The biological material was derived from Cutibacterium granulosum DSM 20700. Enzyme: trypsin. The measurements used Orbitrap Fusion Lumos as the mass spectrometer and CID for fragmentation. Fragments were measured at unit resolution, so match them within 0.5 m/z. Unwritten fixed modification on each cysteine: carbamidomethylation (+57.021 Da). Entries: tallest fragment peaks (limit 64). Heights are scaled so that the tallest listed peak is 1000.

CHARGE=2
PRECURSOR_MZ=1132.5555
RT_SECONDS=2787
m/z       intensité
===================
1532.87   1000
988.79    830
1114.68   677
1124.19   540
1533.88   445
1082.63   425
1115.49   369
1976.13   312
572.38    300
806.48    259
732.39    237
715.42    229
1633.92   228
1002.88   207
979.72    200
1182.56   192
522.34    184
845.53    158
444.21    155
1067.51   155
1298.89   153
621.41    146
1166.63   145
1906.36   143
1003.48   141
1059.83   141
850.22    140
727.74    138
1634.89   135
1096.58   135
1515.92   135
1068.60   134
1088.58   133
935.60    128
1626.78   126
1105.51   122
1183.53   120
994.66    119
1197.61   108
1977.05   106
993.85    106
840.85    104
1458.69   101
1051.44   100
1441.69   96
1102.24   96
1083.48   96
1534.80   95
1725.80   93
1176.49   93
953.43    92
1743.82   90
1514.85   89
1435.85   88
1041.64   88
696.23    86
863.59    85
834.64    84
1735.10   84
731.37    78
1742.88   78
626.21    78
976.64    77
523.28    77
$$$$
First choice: CKPGSTTPHTDFEGQVYVLK
Reliability: 99%
PTMs: only the fixed ones; Matched intensity: 55%; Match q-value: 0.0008; Protein: Elongation factor Tu (tuf, U1G9Y4); Residues: 297-316; Protein's organism: Cutibacterium granulosum; Specificity: one end was not made by the enzyme; Order not shown by the fragments: C1-K2, P3-T6, H9-T10, G14-Q15, V18-K20
Identified fragments: 522.34 -> y4, 523.28 -> y4+i, 621.41 -> y5, 715.42 -> b7-NH3, 731.37 -> y6-H2O, 732.39 -> b7, 806.48 -> y7, 935.60 -> y8, 953.43 -> b17^2, 979.72 -> y18-H2O^2, 988.79 -> y18^2, 1067.51 -> b10, 1082.63 -> y9, 1083.48 -> y9+i, 1182.56 -> b11, 1183.53 -> b11+i, 1197.61 -> y10, 1435.85 -> y12, 1441.69 -> b13-NH3, 1458.69 -> b13, 1514.85 -> y13-H2O, 1532.87 -> y13, 1533.88 -> y13+i, 1626.78 -> b15-NH3, 1633.92 -> y14, 1634.89 -> y14+i, 1725.80 -> b16-NH3, 1742.88 -> b16, 1743.82 -> b16+i, 1976.13 -> y18, 1977.05 -> y18+i